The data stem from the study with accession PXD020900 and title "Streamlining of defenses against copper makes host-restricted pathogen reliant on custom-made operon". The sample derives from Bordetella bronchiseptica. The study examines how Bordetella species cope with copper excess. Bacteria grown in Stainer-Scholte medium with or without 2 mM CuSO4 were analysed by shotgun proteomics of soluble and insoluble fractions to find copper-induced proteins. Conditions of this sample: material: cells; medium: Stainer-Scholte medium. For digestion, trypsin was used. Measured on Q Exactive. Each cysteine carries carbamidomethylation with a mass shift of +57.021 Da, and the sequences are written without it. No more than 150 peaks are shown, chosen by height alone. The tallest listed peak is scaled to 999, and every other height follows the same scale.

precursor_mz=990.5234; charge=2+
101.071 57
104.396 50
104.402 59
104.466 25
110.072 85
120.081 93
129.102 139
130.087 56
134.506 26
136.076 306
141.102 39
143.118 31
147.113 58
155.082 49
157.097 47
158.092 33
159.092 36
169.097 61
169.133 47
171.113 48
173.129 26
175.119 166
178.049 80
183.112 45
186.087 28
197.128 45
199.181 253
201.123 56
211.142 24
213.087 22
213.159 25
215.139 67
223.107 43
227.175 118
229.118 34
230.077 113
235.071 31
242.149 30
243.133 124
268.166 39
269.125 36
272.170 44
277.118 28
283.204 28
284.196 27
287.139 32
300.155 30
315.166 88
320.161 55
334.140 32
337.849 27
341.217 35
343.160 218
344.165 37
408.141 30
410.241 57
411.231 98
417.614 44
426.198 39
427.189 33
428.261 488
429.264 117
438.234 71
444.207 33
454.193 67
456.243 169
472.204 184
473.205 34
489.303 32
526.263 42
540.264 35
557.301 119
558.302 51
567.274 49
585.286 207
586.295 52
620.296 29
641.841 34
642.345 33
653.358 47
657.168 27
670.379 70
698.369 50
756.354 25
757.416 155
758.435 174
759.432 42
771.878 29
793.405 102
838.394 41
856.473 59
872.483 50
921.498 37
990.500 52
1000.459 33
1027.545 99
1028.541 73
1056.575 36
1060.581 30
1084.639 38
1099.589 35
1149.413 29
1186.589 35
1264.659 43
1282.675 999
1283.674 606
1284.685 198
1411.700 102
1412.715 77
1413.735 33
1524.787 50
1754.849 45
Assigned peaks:
175.119  y1 +R
428.261  y4 +PGV
557.301  y5 +E
670.379  y6 +L
757.416  y7 +S
856.473  y8 +V
1027.545  y10 +GN
1282.675  y13 +PSA
641.841  y13 2+
1411.700  y14 +E
1524.787  y15 +L
227.175  b2 +II
284.196  b3 +G
341.217  b4 +G
456.243  b5 +D
698.369  b7 +LE
158.092  y1-NH3
411.231  y4-NH3
653.358  y6-NH3
1264.659  y13-H2O
438.234  b5-H2O
199.181  a2
129.102  int. GV-CO
143.118  int. IG-CO
155.082  int. PG
157.097  int. GV
171.113  int. IG
173.129  int. SL-CO
183.112  int. SL-H2O
201.123  int. SL
215.139  int. LE-CO
229.118  int. DL
230.077  int. GGD
243.133  int. LE
343.160  int. IGGD
427.189  int. PSAGN
526.263  int. PSAGNV
344.165  int. IGGD isotope
429.264  y4 isotope
558.302  y5 isotope
642.345  y13 2+ isotope
1028.541  y10 isotope
1283.674  y13 isotope
1284.685  y13 2nd isotope
1412.715  y14 isotope
Top hit: IIGGDLEPSAGNVSLEPGVR, probability 99%
Mods: none | Precursor error: -0.1 ppm | Intensity explained: 61% | From protein: ABC transporter, ATP-binding protein YbiT (L490_2851, A0ABR4RD17) | Species: Bordetella bronchiseptica | Measured neutral mass: 1979.032 Da